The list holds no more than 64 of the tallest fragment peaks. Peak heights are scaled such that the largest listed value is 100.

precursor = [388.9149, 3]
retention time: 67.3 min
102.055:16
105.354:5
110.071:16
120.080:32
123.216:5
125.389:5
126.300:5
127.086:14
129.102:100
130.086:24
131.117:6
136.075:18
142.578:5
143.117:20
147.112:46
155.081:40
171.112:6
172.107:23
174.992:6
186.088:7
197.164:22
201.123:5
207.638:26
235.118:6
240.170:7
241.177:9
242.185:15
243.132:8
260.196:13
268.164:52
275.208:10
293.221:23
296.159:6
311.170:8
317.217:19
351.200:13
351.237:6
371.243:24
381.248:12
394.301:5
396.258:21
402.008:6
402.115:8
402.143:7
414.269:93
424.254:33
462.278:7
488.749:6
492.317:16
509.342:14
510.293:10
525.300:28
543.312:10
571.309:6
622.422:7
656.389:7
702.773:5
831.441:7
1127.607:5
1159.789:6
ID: LKPGLIEPGLK (very high)
Modified residues: none
Theoretical neutral mass: 1163.7278 Da
Precursor mass error: -4.2 ppm
Share of listed intensity explained: 54%
Bond coverage: 8 of 10
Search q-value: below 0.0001
Precursor neutral mass: 1163.723 Da
What each peak is: 147.11: y1 +K, 260.20: y2 +L, 317.22: y3 +G, 414.27: y4 +P, 207.64: y4++, 543.31: y5 +E, 656.39: y6 +I, 462.28: y9++ +PGL, 242.19: b2 +LK, 396.26: b4 +PG, 509.34: b5 +L, 622.42: b6 +I, 129.10: y1-H2O, 130.09: y1-NH3, 525.30: y5-H2O, 492.32: b5-NH3, 268.16: int(PGL), 381.25: int(PGLI), 510.29: int(PGLIE), 102.06: immonium E

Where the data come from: The sample: organism: Arabidopsis thaliana; strain: Col-0; material: purified chloroplasts from rosette leaves; time: about 9 weeks after sowing; medium: potting mix, short day (10 h light); extract: PreOmics iST lysis, S-trap tryptic digest. Cleavage enzyme: trypsin. Peptides were fragmented with HCD and the spectra were recorded on Q Exactive HF.